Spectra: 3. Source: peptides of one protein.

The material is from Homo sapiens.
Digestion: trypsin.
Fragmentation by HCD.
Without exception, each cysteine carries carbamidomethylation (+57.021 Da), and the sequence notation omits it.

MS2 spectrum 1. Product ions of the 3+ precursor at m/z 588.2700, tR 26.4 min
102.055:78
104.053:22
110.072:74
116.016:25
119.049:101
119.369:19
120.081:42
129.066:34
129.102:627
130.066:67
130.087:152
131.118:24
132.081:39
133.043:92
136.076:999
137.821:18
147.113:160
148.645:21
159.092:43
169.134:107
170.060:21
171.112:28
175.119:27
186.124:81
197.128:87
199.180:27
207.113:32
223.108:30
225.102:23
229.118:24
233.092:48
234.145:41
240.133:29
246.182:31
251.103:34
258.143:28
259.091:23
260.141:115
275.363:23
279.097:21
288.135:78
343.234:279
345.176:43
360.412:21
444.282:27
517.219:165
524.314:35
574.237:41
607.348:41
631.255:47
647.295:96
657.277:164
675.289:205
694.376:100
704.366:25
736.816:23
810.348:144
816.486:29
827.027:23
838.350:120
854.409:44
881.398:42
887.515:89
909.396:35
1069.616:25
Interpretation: NRMDGTYACSYTPVK
Confidence in the match: 0.99
Marked peaks:
  147.11 y1
  246.18 y2
  343.23 y3
  444.28 y4
  607.35 y5
  694.38 y6
  854.41 y7
  517.22 b4
  574.24 b5
  675.29 b6
  838.35 b7
  909.40 b8
  129.10 y1-H2O
  130.09 y1-NH3
  657.28 b6-H2O
  647.30 a6
  881.40 a8
  169.13 PV-CO internal
  197.13 PV internal
  223.11 SY-CO internal
  233.09 SY-H2O internal
  251.10 SY internal
  104.05 M immonium
  133.04 C(cam) immonium
  136.08 Y immonium

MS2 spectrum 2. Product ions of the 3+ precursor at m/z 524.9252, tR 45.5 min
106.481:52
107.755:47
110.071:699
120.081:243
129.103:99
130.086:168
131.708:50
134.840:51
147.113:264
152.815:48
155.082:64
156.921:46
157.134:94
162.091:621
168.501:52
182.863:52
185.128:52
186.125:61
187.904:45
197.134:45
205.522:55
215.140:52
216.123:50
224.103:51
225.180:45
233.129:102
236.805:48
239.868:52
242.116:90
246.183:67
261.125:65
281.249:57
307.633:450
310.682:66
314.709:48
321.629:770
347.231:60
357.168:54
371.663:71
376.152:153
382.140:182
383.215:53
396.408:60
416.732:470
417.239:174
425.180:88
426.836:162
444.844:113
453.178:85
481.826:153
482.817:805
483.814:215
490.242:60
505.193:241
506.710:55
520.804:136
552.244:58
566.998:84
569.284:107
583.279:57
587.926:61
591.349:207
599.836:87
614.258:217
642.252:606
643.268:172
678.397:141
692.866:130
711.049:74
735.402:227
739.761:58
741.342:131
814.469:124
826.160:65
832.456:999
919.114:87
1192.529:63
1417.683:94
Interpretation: (+42.01)-FADEHVPGSPFTVK
Confidence in the match: 0.99
Marked peaks:
  147.11 y1
  246.18 y2
  347.23 y3
  591.35 y5
  735.40 y7
  832.46 y8
  416.73 y8 2+
  261.13 b2
  376.15 b3
  505.19 b4
  642.25 b5
  321.63 b5 2+
  129.10 y1-H2O
  130.09 y1-NH3
  162.09 a1
  233.13 a2
  614.26 a5
  155.08 PG internal
  110.07 H immonium
  120.08 F immonium

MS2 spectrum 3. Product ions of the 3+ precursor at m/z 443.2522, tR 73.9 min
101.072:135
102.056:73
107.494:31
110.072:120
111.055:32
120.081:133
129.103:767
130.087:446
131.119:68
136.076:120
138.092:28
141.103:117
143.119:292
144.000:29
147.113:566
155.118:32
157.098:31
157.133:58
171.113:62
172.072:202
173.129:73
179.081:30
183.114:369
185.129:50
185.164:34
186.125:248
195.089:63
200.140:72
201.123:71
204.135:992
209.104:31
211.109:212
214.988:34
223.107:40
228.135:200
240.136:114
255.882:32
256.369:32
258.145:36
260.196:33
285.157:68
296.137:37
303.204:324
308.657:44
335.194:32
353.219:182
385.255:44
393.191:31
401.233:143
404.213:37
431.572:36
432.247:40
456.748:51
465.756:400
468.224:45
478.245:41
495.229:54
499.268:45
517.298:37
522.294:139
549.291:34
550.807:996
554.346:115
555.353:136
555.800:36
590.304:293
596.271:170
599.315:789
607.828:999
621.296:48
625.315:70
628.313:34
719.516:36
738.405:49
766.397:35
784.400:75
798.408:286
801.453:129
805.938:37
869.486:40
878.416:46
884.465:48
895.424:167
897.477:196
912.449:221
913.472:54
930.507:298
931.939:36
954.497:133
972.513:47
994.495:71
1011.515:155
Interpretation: LNGLENRVEVGK
Confidence in the match: 0.99
Marked peaks:
  147.11 y1
  204.14 y2
  303.20 y3
  432.25 y4
  801.45 y7
  401.23 y7 2+
  930.51 y8
  465.76 y8 2+
  522.29 y9 2+
  550.81 y10 2+
  607.83 y11 2+
  228.14 b2
  285.16 b3
  129.10 y1-H2O
  130.09 y1-NH3
  186.13 y2-H2O
  913.47 y8-NH3
  456.75 y8-H2O 2+
  599.32 y11-NH3 2+
  211.11 b2-NH3
  200.14 a2
  143.12 GL-CO internal
  157.10 VG internal
  171.11 GL internal
  172.07 NG internal
  499.27 ENRV internal
  102.06 E immonium

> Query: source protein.
Filamin-B (FLNB, O75369).